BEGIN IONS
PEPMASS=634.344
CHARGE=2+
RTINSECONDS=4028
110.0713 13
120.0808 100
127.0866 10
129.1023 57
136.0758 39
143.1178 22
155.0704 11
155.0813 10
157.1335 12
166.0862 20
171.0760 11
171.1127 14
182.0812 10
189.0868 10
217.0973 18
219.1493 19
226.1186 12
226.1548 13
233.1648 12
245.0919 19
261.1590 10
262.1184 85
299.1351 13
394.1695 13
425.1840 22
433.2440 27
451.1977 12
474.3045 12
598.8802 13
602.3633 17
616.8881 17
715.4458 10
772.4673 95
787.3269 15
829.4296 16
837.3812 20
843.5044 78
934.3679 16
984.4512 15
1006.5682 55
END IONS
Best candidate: FNYAGLQRSVL (confidence 99%)
Molecular formula: C58H90N16O16 | Calculated mass: 1266.6721 Da | Explained intensity: 57% | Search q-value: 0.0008 | Source protein: Beta-glucuronidase (GUSB, P08236) | Location: 209-219 | Observed mass: 1266.673 Da
Fragment assignments: 474.3045 [y4], 602.3633 [y5], 715.4458 [y6], 772.4673 [y7], 843.5044 [y8], 1006.5682 [y9], 262.1184 [b2], 425.1840 [b3], 245.0919 [b2-NH3], 143.1178 [int. GL-CO], 171.1127 [int. GL], 120.0808 [imm(F)], 136.0758 [imm(Y)]

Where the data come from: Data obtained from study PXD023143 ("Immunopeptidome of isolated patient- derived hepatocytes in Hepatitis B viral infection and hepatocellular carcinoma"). The sample was obtained from Homo sapiens. Sample conditions: extract: HLA-I bound peptides (immunoprecipitation). These peptides were analyzed without prior protease digestion. Recorded with HCD fragmentation (instrument: Orbitrap Fusion Lumos).